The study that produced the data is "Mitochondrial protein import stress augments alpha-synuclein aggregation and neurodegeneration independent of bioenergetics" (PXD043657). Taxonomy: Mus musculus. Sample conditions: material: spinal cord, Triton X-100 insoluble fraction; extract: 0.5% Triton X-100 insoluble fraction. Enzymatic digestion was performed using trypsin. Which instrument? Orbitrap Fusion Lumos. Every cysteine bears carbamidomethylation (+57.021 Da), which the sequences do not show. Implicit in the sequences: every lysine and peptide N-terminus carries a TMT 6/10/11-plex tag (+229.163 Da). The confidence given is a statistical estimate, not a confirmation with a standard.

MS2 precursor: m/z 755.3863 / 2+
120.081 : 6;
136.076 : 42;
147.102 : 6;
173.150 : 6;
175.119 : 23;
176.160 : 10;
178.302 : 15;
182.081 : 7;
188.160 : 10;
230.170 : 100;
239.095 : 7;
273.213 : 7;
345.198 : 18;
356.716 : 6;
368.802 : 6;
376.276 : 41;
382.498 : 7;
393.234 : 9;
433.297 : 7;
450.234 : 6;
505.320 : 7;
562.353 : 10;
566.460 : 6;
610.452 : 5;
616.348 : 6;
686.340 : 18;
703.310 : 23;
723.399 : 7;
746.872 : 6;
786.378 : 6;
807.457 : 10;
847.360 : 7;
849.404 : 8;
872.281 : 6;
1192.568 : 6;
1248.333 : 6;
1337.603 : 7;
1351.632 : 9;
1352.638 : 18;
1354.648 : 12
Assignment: DNEDGSTWK
Match probability: 99%
Monoisotopic mass: 1508.7513 Da
Precursor mass error: +4.5 ppm
Matched intensity: 41%
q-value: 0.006
Observed mass: 1508.758 Da
Identified fragments: 230.170: cleaved tag, 345.198: b1, 376.276: y1, 562.353: y2, 703.310: b4, 746.872: parent-NH3^2, 807.457: y5, 847.360: b6